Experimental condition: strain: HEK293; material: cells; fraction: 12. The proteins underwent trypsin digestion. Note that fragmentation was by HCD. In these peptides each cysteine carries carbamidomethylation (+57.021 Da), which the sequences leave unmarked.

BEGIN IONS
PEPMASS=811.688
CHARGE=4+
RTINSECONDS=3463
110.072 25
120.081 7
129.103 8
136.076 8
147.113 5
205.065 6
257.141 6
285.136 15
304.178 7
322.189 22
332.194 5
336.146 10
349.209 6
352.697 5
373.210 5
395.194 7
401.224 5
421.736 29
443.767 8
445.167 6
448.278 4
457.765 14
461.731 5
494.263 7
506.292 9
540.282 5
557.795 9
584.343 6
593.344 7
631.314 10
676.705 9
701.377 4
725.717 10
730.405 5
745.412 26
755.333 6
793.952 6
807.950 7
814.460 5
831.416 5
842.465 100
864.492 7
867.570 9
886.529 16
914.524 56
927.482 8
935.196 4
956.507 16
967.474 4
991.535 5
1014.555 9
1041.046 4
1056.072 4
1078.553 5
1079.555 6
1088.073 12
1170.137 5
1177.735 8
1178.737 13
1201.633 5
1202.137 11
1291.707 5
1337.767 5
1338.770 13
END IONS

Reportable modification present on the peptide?
Yes, the following: oxidation on M18.

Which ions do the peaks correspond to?
147.113 y1+
349.209 y3+
448.278 y4+
745.412 y7+
373.210 y7++
842.465 y8+
421.736 y8++
956.507 y9+
322.189 b3+
352.697 b6++
401.224 b7++
914.524 b8+
457.765 b8++
506.292 b9++
807.950 b14++
864.492 b15++
1014.555 b17++
676.705 b17+++
1088.073 b18++
725.717 b18+++
1201.633 b20++
129.103 y1-H2O+
304.178 b3-H2O+
1079.555 b18-NH3++
886.529 a8+
395.194 int(PPAE)
494.263 int(PPAEV)
593.344 int(PREPL)
701.377 int(PPIQQH)
110.072 imm(H)
1202.137 b20++ M+1

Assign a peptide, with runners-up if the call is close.
ALHPREPLPPIQQHIWNM[Oxidation]LNPPAEVTTK - 99%